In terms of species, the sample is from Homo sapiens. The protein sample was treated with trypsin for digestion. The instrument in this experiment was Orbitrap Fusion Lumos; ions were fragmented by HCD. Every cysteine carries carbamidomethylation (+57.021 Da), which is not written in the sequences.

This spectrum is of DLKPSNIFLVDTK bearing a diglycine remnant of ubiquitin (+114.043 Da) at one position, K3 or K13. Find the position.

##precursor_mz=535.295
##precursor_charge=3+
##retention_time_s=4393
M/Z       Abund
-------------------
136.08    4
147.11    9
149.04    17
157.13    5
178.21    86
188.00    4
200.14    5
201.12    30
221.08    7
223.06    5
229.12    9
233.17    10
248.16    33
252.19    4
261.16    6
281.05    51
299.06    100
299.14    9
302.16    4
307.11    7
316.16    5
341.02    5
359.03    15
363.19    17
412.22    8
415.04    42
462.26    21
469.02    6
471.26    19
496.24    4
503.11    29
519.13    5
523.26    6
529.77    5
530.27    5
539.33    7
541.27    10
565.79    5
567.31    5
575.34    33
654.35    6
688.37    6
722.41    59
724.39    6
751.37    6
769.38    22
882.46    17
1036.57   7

Answer: K3 (DLK[GG]PSNIFLVDTK). The site that agrees with y2 at 248.16, y5 at 575.34 and y6 at 722.41 is K3 and not K13.

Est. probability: 99%
Ions assigned: y1 (147.11), a2 (201.12), b2 (229.12), y2 (248.16), PSN internal (299.14), y3 (363.19), y4 (462.26), b3 (471.26), K[GG]PSN internal (541.27), y10++ (567.31), y5 (575.34), y11++ (688.37), y6 (722.41), b6-H2O (751.37), b6 (769.38), b7 (882.46), y9 (1036.57)